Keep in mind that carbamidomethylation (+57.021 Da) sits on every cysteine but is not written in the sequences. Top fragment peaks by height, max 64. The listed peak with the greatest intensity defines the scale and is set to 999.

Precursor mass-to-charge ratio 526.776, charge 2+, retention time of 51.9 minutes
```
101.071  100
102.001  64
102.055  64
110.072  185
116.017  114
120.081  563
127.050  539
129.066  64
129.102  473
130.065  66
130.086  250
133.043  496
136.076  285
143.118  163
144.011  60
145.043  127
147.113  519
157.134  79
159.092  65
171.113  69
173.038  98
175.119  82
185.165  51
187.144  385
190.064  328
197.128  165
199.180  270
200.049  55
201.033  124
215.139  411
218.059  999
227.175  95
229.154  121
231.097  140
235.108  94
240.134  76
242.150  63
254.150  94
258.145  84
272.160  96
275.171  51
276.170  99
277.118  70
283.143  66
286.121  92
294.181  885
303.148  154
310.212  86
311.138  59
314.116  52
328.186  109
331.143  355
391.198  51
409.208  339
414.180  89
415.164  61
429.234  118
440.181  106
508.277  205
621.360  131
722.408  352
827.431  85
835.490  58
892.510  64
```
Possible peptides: {"CGITLVDFK": "firm"}
Modifications: only the fixed ones | Elemental formula: C47H77N11O14S | Calculated mass: 1051.5372 Da | Bond coverage: 8 of 8 | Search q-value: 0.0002 | Order taken from the database: none
Assignments: 120.081: imm. F, 129.102: y1-18, 130.086: y1-17, 133.043: a1, 143.118: GI-28 internal, 147.113: y1, 171.113: GI internal, 187.144: IT-28 internal, 190.064: a2, 197.128: IT-18 internal, 200.049: b2-18, 215.139: IT internal, 218.059: b2, 254.150: GIT-18 internal, 272.160: GIT internal, 276.170: y2-18, 294.181: y2, 303.148: a3, 328.186: LVD internal, 331.143: b3, 391.198: y3-18, 409.208: y3, 414.180: b4-18, 429.234: TLVD internal, 508.277: y4, 621.360: y5, 722.408: y6, 835.490: y7, 892.510: y8

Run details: Organism of origin: Synechococcus elongatus PCC 7942 = FACHB-805. Isolated thylakoid membranes digested in-solution with trypsin (Rapigest, ammonium bicarbonate), C18 StageTip desalting; nanoLC-MS/MS on a Q Exactive in data-dependent top-10 mode; label-free quantification in Progenesis QI. Sample conditions: strain: PCC 7942; material: isolated thylakoid membranes; genotype: wild type; medium: BG11; treatment: growth light (40 µmol photons m-2 s-1); time: 14 days. The protease used was trypsin. Which instrument? Q Exactive.